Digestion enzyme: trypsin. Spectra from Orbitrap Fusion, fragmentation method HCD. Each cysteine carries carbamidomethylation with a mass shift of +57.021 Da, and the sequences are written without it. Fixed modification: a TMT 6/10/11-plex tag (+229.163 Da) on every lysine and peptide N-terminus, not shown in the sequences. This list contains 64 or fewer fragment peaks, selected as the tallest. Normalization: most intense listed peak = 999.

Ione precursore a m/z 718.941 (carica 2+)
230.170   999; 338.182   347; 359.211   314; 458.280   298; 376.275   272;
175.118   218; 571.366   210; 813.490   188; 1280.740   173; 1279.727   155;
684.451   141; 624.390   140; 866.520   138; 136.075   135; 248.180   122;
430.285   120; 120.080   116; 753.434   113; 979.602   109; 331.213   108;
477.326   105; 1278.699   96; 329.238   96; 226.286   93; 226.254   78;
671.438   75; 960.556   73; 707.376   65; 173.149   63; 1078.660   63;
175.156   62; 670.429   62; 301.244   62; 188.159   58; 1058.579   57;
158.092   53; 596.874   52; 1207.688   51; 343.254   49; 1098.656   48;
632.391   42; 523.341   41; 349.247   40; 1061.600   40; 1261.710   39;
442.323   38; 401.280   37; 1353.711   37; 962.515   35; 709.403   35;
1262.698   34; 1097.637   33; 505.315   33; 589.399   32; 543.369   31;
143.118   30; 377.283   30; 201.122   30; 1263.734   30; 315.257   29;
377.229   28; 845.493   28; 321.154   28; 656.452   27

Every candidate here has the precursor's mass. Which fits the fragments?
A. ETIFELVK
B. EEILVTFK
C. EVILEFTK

Chosen: C (EVILEFTK). The b and y ions that match come to 4 for A, 7 for B and 14 for C.

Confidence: 99%
Peak annotations: {"immonium F": 120.080, "tag ion": 230.170, "a1": 331.213, "b1": 359.211, "y1": 376.275, "a2": 430.285, "b2": 458.280, "y2": 477.326, "a3": 543.369, "b3": 571.366, "y3": 624.390, "a4": 656.452, "b4": 684.451, "y4": 753.434, "b5": 813.490, "y5": 866.520, "b6": 960.556, "y6": 979.602, "b7": 1061.600, "y7": 1078.660}